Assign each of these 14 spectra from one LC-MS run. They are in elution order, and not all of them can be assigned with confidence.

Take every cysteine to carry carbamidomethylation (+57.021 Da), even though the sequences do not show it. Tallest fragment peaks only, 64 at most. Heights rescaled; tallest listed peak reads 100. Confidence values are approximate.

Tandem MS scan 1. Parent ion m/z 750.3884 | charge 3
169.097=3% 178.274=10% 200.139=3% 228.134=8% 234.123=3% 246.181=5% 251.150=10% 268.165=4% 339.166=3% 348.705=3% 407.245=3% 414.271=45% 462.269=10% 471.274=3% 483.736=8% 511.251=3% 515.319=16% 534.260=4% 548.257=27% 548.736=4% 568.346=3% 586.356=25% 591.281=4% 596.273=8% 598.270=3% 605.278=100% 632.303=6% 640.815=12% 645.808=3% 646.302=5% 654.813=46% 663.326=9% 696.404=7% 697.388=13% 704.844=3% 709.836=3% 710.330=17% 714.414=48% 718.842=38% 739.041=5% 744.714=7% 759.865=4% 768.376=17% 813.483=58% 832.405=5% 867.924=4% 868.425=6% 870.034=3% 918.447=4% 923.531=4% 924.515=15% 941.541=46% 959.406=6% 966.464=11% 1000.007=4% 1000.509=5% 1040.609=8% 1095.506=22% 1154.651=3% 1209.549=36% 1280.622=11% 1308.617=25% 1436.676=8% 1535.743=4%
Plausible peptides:
#1 LHERVDSEENVQVQATPAVK (0.99)
Precursor error: -0.6 ppm
Protein match: DNA replication regulator SLD3 (SLD3, P53135)
Location: 585-604
Peak assignments: 246.181 = y2, 414.271 = y4, 515.319 = y5, 586.356 = y6, 714.414 = y7, 813.483 = y8, 407.245 = y8(2+), 941.541 = y9, 471.274 = y9(2+), 1040.609 = y10, 1154.651 = y11, 1000.007 = y18(2+), 251.150 = b2, 966.464 = b8, 483.736 = b8(2+), 1095.506 = b9, 548.257 = b9(2+), 1209.549 = b10, 605.278 = b10(2+), 1308.617 = b11, 654.813 = b11(2+), 1436.676 = b12, 718.842 = b12(2+), 1535.743 = b13, 768.376 = b13(2+), 832.405 = b14(2+), 867.924 = b15(2+), 918.447 = b16(2+), 568.346 = y6-H2O, 696.404 = y7-H2O, 697.388 = y7-NH3, 348.705 = y7-H2O(2+), 923.531 = y9-H2O, 924.515 = y9-NH3, 462.269 = y9-H2O(2+), 596.273 = b10-H2O(2+), 645.808 = b11-H2O(2+), 646.302 = b11-NH3(2+), 709.836 = b12-H2O(2+), 710.330 = b12-NH3(2+), 759.865 = b13-NH3(2+), 1280.622 = a11, 744.714 = parent-NH3(3+), 169.097 = int PA, 200.139 = int VQ-CO, 228.134 = int VQ, 268.165 = int PAV, 868.425 = b15(2+) 13C, 1000.509 = y18(2+) 13C

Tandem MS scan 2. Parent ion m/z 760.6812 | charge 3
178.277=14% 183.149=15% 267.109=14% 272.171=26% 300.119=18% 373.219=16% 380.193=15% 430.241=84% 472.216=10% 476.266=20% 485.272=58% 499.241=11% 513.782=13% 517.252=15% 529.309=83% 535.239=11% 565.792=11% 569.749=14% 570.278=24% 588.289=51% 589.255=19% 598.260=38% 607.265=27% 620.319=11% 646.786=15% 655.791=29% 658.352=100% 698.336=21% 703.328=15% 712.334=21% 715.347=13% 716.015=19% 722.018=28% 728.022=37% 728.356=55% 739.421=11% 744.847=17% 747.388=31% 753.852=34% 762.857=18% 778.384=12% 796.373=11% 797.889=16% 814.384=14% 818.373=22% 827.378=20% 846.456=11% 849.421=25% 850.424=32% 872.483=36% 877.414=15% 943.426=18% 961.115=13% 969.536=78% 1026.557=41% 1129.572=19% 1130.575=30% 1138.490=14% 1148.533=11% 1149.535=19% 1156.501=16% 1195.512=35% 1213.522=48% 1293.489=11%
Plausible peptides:
#1 EHLHAPEEGS(ph)SGPLTEVGTPR (0.95)
Precursor error: -0.1 ppm
Protein match: DNA replication licensing factor MCM3 (MCM3, P24279)
Location: 850-870
Peak assignments: 272.171 = y2, 373.219 = y3, 430.241 = y4, 529.309 = y5, 658.352 = y6, 872.483 = y8, 969.536 = y9, 485.272 = y9(2+), 1026.557 = y10, 513.782 = y10(2+), 267.109 = b2, 380.193 = b3, 517.252 = b4, 588.289 = b5, 814.384 = b7, 943.426 = b8, 472.216 = b8(2+), 476.266 = y9-H2O(2+), 620.319 = y13-H3PO4(2+), 797.889 = y16-H3PO4(2+), 499.241 = b4-H2O, 570.278 = b5-H2O, 796.373 = b7-H2O, 535.239 = b10-H3PO4(2+), 1156.501 = b11-H3PO4, 1213.522 = b12-H3PO4, 1293.489 = b12-H2O, 607.265 = b12-H3PO4(2+), 655.791 = b13-H3PO4(2+), 712.334 = b14-H3PO4(2+), 762.857 = b15-H3PO4(2+), 827.378 = b16-H3PO4(2+), 728.022 = parent-H3PO4(3+), 728.356 = parent-H3PO4(3+) 13C
Likely co-fragmented peptide: VHELQGNAPSDPDAVSAEEALK [z=3] - 747.388 = y7, 778.384 = b7, 846.456 = y8, 849.421 = b8, 1129.572 = y11, 1148.533 = b11

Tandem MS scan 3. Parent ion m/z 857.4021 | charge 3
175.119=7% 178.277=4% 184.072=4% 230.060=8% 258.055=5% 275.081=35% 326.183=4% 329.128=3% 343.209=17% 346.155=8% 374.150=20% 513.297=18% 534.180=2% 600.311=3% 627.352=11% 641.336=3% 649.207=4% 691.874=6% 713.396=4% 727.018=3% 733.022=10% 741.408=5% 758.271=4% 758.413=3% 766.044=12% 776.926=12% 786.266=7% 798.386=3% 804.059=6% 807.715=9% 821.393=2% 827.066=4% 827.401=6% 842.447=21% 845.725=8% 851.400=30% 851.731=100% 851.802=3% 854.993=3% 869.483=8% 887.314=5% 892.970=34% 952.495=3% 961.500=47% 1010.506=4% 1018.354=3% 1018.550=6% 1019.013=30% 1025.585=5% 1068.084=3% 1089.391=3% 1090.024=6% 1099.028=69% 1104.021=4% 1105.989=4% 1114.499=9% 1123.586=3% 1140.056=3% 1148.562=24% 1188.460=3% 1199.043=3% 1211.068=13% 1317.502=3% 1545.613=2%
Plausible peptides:
#1 CNVCDHTMAVEIDRGVIQEPAR (0.99)
Precursor error: +0.4 ppm
Protein match: DNA replication licensing factor MCM4 (MCM4, P30665)
Location: 349-370
Peak assignments: 175.119 = y1, 343.209 = y3, 600.311 = y5, 713.396 = y6, 869.483 = y8, 1025.585 = y9, 513.297 = y9(2+), 627.352 = y11(2+), 691.874 = y12(2+), 741.408 = y13(2+), 776.926 = y14(2+), 842.447 = y15(2+), 892.970 = y16(2+), 961.500 = y17(2+), 1019.013 = y18(2+), 1099.028 = y19(2+), 733.022 = y19(3+), 1148.562 = y20(2+), 766.044 = y20(3+), 804.059 = y21(3+), 275.081 = b2, 374.150 = b3, 534.180 = b4, 649.207 = b5, 786.266 = b6, 887.314 = b7, 1018.354 = b8, 1089.391 = b9, 1188.460 = b10, 1317.502 = b11, 1545.613 = b13, 1114.499 = b19(2+), 326.183 = y3-NH3, 1123.586 = y10-NH3, 952.495 = y17-H2O(2+), 1010.506 = y18-NH3(2+), 1090.024 = y19-H2O(2+), 1140.056 = y20-NH3(2+), 258.055 = b2-NH3, 1105.989 = b19-NH3(2+), 346.155 = a3, 758.271 = a6, 851.400 = parent-H2O(3+), 851.731 = parent-NH3(3+)

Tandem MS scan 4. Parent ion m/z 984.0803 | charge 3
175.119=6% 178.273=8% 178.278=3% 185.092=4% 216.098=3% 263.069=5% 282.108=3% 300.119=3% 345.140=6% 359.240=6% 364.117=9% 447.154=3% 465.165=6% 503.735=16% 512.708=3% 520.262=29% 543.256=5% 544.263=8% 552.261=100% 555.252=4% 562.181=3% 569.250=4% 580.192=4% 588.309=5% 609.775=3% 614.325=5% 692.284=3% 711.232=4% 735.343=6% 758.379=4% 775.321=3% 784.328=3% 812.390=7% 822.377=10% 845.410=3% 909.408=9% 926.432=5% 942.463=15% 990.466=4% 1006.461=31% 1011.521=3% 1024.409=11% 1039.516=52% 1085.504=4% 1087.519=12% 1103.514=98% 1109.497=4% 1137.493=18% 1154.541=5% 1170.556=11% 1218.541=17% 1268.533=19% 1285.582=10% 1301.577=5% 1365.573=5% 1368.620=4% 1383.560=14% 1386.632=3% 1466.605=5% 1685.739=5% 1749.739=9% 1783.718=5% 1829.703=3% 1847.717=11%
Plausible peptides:
#1 TNEIRS(ph)ENLMDTTM(ox)DPPSSM(ox)NDALR (0.99)
Precursor error: -0.0 ppm
Protein match: DNA replication licensing factor MCM7 (MCM7, P38132)
Location: 158-182
Peak assignments: 175.119 = y1, 359.240 = y3, 588.309 = y5, 735.343 = y6, 822.377 = y7, 909.408 = y8, 1006.461 = y9, 503.735 = y9(2+), 1103.514 = y10, 552.261 = y10(2+), 1218.541 = y11, 609.775 = y11(2+), 1365.573 = y12, 216.098 = b2, 345.140 = b3, 614.325 = b5, 1024.409 = b8, 512.708 = b8(2+), 1137.493 = b9, 569.250 = b9(2+), 1268.533 = b10, 1383.560 = b11, 692.284 = b11(2+), 1847.717 = b15, 758.379 = y7-CH4SO, 845.410 = y8-CH4SO, 942.463 = y9-CH4SO, 1085.504 = y10-H2O, 543.256 = y10-H2O(2+), 1154.541 = y11-CH4SO, 1301.577 = y12-CH4SO, 812.390 = b7-H3PO4, 926.432 = b8-H3PO4, 1039.516 = b9-H3PO4, 520.262 = b9-H3PO4(2+), 1170.556 = b10-H3PO4, 1285.582 = b11-H3PO4, 1386.632 = b12-H3PO4, 1749.739 = b15-H3PO4, 1783.718 = b15-CH4SO, 1829.703 = b15-H2O, 1109.497 = a9, 185.092 = int PS, 263.069 = int M(ox)D, 364.117 = int TM(ox)D, 465.165 = int DTTM(ox)

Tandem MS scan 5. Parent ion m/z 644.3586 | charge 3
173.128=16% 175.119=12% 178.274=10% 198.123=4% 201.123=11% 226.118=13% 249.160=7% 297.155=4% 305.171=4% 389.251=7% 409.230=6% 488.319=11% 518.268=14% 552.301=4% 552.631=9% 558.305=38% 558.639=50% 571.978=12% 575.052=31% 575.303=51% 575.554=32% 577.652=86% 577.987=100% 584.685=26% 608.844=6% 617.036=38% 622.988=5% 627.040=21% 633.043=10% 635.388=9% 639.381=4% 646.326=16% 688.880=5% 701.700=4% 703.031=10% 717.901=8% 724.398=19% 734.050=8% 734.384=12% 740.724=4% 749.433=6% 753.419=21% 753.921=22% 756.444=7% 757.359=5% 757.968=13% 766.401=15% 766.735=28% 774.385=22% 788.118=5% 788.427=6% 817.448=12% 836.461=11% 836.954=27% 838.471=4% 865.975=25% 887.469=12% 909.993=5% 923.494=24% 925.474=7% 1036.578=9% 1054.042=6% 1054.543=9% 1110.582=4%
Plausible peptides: unknown

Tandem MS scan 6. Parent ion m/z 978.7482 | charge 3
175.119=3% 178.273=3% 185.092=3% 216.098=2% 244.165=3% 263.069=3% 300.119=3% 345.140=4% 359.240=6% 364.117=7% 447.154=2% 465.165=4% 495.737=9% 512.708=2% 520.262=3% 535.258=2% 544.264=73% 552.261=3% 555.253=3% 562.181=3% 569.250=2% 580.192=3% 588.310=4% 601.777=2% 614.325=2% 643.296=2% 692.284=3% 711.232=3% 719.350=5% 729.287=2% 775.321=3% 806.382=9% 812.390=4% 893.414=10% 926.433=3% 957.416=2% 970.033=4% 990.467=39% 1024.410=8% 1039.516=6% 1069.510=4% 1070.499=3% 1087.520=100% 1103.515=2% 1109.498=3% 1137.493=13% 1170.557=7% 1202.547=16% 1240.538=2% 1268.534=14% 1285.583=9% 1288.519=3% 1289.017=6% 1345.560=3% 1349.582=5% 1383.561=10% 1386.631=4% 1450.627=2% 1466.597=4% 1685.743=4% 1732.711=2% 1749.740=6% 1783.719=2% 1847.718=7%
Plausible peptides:
#1 TNEIRS(ph)ENLMDTTM(ox)DPPSSMNDALR (0.99)
Precursor error: -0.5 ppm
Protein match: DNA replication licensing factor MCM7 (MCM7, P38132)
Location: 158-182
Peak assignments: 175.119 = y1, 359.240 = y3, 588.310 = y5, 719.350 = y6, 806.382 = y7, 893.414 = y8, 990.467 = y9, 495.737 = y9(2+), 1087.520 = y10, 544.264 = y10(2+), 1202.547 = y11, 601.777 = y11(2+), 1349.582 = y12, 1450.627 = y13, 216.098 = b2, 345.140 = b3, 614.325 = b5, 1024.410 = b8, 512.708 = b8(2+), 1137.493 = b9, 569.250 = b9(2+), 1268.534 = b10, 1383.561 = b11, 692.284 = b11(2+), 1847.718 = b15, 1069.510 = y10-H2O, 1070.499 = y10-NH3, 535.258 = y10-H2O(2+), 812.390 = b7-H3PO4, 926.433 = b8-H3PO4, 1039.516 = b9-H3PO4, 520.262 = b9-H3PO4(2+), 1170.557 = b10-H3PO4, 1285.583 = b11-H3PO4, 643.296 = b11-H3PO4(2+), 1386.631 = b12-H3PO4, 1466.597 = b12-H2O, 1749.740 = b15-H3PO4, 1783.719 = b15-CH4SO, 1109.498 = a9, 1240.538 = a10, 957.416 = parent-CH4SO(3+), 185.092 = int PS, 263.069 = int M(ox)D, 364.117 = int TM(ox)D, 465.165 = int DTTM(ox)

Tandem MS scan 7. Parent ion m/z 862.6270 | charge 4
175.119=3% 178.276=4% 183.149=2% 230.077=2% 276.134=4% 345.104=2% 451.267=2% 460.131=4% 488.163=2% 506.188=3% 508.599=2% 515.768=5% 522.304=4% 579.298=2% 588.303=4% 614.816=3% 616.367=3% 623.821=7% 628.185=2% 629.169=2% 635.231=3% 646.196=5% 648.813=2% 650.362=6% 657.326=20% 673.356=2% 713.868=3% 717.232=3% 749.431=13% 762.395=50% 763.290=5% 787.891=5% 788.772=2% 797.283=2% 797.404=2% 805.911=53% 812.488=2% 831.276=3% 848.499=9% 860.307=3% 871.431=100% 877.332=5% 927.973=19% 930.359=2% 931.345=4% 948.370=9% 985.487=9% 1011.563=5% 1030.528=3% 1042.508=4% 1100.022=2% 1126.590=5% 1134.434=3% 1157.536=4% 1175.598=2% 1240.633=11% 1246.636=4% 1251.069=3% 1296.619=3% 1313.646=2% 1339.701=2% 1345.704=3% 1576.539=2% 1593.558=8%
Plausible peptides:
#1 FQDDEQNAGEDDNDIMSPLPADEEAELQRR (0.99)
Precursor error: -0.5 ppm
Protein match: DNA replication licensing factor MCM3 (MCM3, P24279)
Location: 808-837
Peak assignments: 175.119 = y1, 1030.528 = y8, 515.768 = y8(2+), 1313.646 = y11, 657.326 = y11(2+), 713.868 = y12(2+), 762.395 = y13(2+), 508.599 = y13(3+), 805.911 = y14(2+), 871.431 = y15(2+), 927.973 = y16(2+), 985.487 = y17(2+), 1042.508 = y18(2+), 1100.022 = y19(2+), 1157.536 = y20(2+), 276.134 = b2, 506.188 = b4, 635.231 = b5, 763.290 = b6, 877.332 = b7, 948.370 = b8, 1134.434 = b10, 1593.558 = b14, 1296.619 = y11-NH3, 648.813 = y11-NH3(2+), 797.404 = y14-NH3(2+), 860.307 = b7-NH3, 930.359 = b8-H2O, 931.345 = b8-NH3, 1576.539 = b14-NH3, 230.077 = int DN, 345.104 = int DDN, 460.131 = int DDND, 488.163 = int QDDE

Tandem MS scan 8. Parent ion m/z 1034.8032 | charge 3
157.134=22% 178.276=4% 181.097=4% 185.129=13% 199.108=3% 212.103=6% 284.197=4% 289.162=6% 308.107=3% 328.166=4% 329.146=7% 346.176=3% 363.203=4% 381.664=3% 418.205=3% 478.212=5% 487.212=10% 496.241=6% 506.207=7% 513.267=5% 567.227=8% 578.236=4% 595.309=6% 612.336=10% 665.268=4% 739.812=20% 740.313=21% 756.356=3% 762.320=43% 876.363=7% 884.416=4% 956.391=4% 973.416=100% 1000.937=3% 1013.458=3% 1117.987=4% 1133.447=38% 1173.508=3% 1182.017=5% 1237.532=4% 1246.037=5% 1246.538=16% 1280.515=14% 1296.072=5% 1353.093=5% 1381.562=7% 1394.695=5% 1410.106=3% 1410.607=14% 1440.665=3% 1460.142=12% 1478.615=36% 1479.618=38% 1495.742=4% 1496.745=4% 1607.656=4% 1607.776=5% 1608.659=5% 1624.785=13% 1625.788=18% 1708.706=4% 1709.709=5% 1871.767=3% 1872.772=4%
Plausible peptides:
#1 AIVDNVEQSFKYTEPTFCPNPSCENR (0.99)
Precursor error: +0.6 ppm
Protein match: DNA replication licensing factor MCM6 (MCM6, P53091)
Location: 316-341
Peak assignments: 289.162 = y2, 418.205 = y3, 578.236 = y4, 665.268 = y5, 762.320 = y6, 381.664 = y6(2+), 876.363 = y7, 973.416 = y8, 487.212 = y8(2+), 1133.447 = y9, 567.227 = y9(2+), 1280.515 = y10, 1381.562 = y11, 1478.615 = y12, 739.812 = y12(2+), 1607.656 = y13, 1708.706 = y14, 1871.767 = y15, 1246.037 = y20(2+), 1410.106 = y23(2+), 185.129 = b2, 284.197 = b3, 513.267 = b5, 612.336 = b6, 1394.695 = b12, 1495.742 = b13, 1624.785 = b14, 956.391 = y8-NH3, 1237.532 = y20-NH3(2+), 496.241 = b5-NH3, 595.309 = b6-NH3, 157.134 = a2, 181.097 = int PT-H2O, 199.108 = int PT, 212.103 = int PN, 308.107 = int FC, 328.166 = int PTF-H2O, 329.146 = int VDN, 346.176 = int PTF, 363.203 = int SFK, 506.207 = int PTFC, 740.313 = y12(2+) 13C, 1479.618 = y12 13C, 1496.745 = b13 13C, 1608.659 = y13 13C, 1625.788 = b14 13C, 1709.709 = y14 13C, 1872.772 = y15 13C

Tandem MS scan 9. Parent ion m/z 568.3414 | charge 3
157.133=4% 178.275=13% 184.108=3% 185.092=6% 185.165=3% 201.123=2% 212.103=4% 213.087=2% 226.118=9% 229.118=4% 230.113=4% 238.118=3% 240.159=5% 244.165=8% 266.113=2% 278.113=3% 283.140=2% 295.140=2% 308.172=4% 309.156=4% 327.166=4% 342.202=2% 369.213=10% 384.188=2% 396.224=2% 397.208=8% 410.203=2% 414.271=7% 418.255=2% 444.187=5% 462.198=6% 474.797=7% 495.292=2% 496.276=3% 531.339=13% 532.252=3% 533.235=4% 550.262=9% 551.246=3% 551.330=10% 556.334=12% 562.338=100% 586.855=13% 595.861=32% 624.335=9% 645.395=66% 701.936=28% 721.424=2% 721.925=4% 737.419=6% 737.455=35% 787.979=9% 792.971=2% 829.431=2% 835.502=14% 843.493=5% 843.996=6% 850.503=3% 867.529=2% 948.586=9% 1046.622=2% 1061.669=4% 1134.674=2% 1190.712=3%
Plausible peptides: none found

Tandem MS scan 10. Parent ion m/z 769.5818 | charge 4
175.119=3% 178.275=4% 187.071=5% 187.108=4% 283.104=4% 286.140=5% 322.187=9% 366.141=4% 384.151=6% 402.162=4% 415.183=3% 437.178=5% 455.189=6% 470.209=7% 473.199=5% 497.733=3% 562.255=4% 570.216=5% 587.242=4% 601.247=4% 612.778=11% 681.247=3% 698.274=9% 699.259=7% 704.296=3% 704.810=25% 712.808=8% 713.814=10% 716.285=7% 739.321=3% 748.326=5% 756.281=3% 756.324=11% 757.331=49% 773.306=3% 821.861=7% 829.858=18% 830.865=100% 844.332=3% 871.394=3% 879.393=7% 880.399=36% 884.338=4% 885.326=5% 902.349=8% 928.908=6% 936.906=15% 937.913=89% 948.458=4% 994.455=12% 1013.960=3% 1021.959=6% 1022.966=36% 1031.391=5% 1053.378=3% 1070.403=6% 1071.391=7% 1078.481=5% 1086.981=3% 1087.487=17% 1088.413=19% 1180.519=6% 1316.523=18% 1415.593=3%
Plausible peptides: not identified

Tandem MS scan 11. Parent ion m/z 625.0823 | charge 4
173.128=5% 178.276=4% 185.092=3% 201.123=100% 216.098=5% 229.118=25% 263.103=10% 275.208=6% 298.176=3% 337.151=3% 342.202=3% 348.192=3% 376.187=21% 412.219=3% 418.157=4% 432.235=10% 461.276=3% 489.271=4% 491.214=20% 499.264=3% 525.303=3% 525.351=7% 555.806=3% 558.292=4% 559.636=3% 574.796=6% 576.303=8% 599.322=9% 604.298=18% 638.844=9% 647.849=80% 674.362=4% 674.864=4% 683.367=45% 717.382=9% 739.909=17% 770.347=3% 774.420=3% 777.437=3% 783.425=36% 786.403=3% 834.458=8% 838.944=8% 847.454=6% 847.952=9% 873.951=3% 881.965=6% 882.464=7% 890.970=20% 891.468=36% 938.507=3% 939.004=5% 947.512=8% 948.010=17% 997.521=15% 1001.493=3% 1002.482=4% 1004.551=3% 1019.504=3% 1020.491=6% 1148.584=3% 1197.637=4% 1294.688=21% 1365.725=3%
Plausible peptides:
#1 DIFDILSQSLAPSIYGHDHIKK (0.99)
Precursor error: -0.5 ppm
Protein match: DNA replication licensing factor MCM3 (MCM3, P24279)
Location: 358-379
Peak assignments: 275.208 = y2, 525.351 = y4, 777.437 = y6, 834.458 = y7, 997.521 = y8, 499.264 = y8(2+), 555.806 = y9(2+), 1197.637 = y10, 599.322 = y10(2+), 1294.688 = y11, 647.849 = y11(2+), 432.235 = y11(3+), 1365.725 = y12, 683.367 = y12(2+), 739.909 = y13(2+), 783.425 = y14(2+), 847.454 = y15(2+), 890.970 = y16(2+), 947.512 = y17(2+), 229.118 = b2, 376.187 = b3, 491.214 = b4, 604.298 = b5, 717.382 = b6, 1019.504 = b9, 638.844 = y11-H2O(2+), 674.362 = y12-H2O(2+), 774.420 = y14-H2O(2+), 838.944 = y15-NH3(2+), 881.965 = y16-H2O(2+), 882.464 = y16-NH3(2+), 938.507 = y17-H2O(2+), 939.004 = y17-NH3(2+), 786.403 = b7-H2O, 1001.493 = b9-H2O, 1002.482 = b9-NH3, 201.123 = a2, 348.192 = a3, 576.303 = a5, 185.092 = int PS, 216.098 = int SQ, 263.103 = int FD, 298.176 = int PSI, 342.202 = int DIL, 489.271 = int IFDI, 674.864 = y12-H2O(2+) 13C, 847.952 = y15(2+) 13C, 891.468 = y16(2+) 13C, 948.010 = y17(2+) 13C

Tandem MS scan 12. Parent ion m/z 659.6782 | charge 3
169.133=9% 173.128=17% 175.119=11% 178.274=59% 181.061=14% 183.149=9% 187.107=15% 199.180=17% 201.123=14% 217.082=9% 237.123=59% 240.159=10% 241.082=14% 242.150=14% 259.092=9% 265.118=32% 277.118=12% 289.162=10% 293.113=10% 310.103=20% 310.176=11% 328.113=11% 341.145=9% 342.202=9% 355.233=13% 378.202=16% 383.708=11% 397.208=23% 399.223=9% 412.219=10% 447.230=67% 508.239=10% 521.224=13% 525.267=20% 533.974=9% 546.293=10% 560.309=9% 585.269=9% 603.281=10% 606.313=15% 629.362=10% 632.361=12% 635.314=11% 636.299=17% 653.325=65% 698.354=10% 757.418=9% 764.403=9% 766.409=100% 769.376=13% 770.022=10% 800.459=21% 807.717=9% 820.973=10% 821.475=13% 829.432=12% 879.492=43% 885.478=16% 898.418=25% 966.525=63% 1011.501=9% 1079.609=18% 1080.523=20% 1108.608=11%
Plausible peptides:
#1 TYLLDYELSLLQQSYK (0.99)
Precursor error: -0.8 ppm
Protein match: Origin recognition complex subunit 4 (ORC4, P54791)
Location: 109-124
Peak assignments: 310.176 = y2, 397.208 = y3, 525.267 = y4, 653.325 = y5, 766.409 = y6, 383.708 = y6(2+), 879.492 = y7, 966.525 = y8, 1079.609 = y9, 265.118 = b2, 378.202 = b3, 606.313 = b5, 769.376 = b6, 898.418 = b7, 1011.501 = b8, 508.239 = y4-NH3, 635.314 = y5-H2O, 636.299 = y5-NH3, 1080.523 = b9-H2O, 237.123 = a2, 173.128 = int LS-CO, 201.123 = int LS, 242.150 = int LQ, 293.113 = int YE, 342.202 = int LLD, 355.233 = int LLQ, 521.224 = int LDYE

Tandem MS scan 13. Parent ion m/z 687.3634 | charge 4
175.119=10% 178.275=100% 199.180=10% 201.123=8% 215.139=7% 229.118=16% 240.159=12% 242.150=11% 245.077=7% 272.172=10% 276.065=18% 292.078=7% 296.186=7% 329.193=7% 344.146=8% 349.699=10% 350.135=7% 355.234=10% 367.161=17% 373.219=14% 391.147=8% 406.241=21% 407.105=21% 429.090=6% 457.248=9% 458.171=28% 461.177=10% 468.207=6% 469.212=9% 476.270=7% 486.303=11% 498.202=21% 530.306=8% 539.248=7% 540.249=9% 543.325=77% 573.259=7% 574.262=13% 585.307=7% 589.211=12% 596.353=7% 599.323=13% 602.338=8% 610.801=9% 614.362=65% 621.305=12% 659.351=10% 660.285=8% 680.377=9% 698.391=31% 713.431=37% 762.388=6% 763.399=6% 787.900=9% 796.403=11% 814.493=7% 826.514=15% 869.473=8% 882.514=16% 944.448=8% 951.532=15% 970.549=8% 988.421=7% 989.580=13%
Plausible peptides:
#1 QLLPM(ox)VLASIDENTDTYLVAGLTPR (0.98)
Precursor error: -0.5 ppm
Protein match: Cell division control protein 45 (CDC45, Q08032)
Location: 563-587
Peak assignments: 175.119 = y1, 272.172 = y2, 373.219 = y3, 486.303 = y4, 543.325 = y5, 614.362 = y6, 713.431 = y7, 826.514 = y8, 989.580 = y9, 242.150 = b2, 355.234 = b3, 599.323 = b5, 698.391 = b6, 882.514 = b8, 596.353 = y6-H2O, 680.377 = b6-H2O, 951.532 = b9-H2O, 457.248 = int LPM(ox)V

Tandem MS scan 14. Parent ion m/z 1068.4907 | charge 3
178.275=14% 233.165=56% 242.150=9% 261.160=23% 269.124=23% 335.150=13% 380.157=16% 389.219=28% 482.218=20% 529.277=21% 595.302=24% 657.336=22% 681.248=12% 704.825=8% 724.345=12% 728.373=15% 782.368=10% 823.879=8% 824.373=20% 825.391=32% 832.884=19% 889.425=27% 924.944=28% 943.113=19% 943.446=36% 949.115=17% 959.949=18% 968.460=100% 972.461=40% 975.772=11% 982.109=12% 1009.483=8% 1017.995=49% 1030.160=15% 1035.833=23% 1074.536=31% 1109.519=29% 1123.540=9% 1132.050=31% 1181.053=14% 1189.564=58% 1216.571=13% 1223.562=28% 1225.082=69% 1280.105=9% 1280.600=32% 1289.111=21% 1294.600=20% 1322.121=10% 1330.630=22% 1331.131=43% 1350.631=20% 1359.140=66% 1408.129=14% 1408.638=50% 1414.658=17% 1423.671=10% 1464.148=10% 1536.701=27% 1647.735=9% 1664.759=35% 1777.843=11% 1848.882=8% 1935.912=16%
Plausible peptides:
#1 FLQGT(ph)QADDLVSAIQQNANHFTELFCR (0.99)
Precursor error: -1.3 ppm
Protein match: DNA replication licensing factor MCM7 (MCM7, P38132)
Location: 93-119
Peak assignments: 335.150 = y2, 482.218 = y3, 595.302 = y4, 724.345 = y5, 825.391 = y6, 972.461 = y7, 1109.519 = y8, 1223.562 = y9, 1294.600 = y10, 1408.638 = y11, 704.825 = y11(2+), 1536.701 = y12, 1664.759 = y13, 832.884 = y13(2+), 1777.843 = y14, 889.425 = y14(2+), 1848.882 = y15, 924.944 = y15(2+), 1935.912 = y16, 968.460 = y16(2+), 1017.995 = y17(2+), 1074.536 = y18(2+), 1132.050 = y19(2+), 1189.564 = y20(2+), 1225.082 = y21(2+), 1289.111 = y22(2+), 1408.129 = y24(2+), 261.160 = b2, 389.219 = b3, 1647.735 = y13-NH3, 823.879 = y13-H2O(2+), 824.373 = y13-NH3(2+), 959.949 = y16-NH3(2+), 1009.483 = y17-NH3(2+), 1123.540 = y19-NH3(2+), 1216.571 = y21-NH3(2+), 1280.105 = y22-H2O(2+), 1280.600 = y22-NH3(2+), 1330.630 = y23-H3PO4(2+), 1359.140 = y24-H3PO4(2+), 529.277 = b5-H3PO4, 657.336 = b6-H3PO4, 728.373 = b7-H3PO4, 233.165 = a2, 1035.833 = parent-H3PO4(3+), 242.150 = int LQ, 1331.131 = y23-H3PO4(2+) 13C

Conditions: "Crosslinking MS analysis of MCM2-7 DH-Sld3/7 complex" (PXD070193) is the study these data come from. The sample originates from Saccharomyces cerevisiae. Crosslinking mass spectrometry was used to check the 3D organisation of the phosphorylated MCM2-7 double hexamer bound to Sld3-Sld7, especially the flexible Sld3/7 regions, in support of cryo-EM models. A single BS3-crosslinked preparation was digested and fractionated by size exclusion chromatography, and each fraction was analysed by LC-MS/MS, with some fractions injected twice. Conditions of this sample: run type: fraction series; material: purified MCM2-7 double hexamer-Sld3/Sld7 protein complex; treatment: BS3 crosslinking; dose: 5 mM BS3; extract: tryptic peptides, size exclusion enriched crosslinked peptides; fraction: SEC fraction 8. Protein cleavage by trypsin. The measurements were made on Orbitrap Fusion Lumos.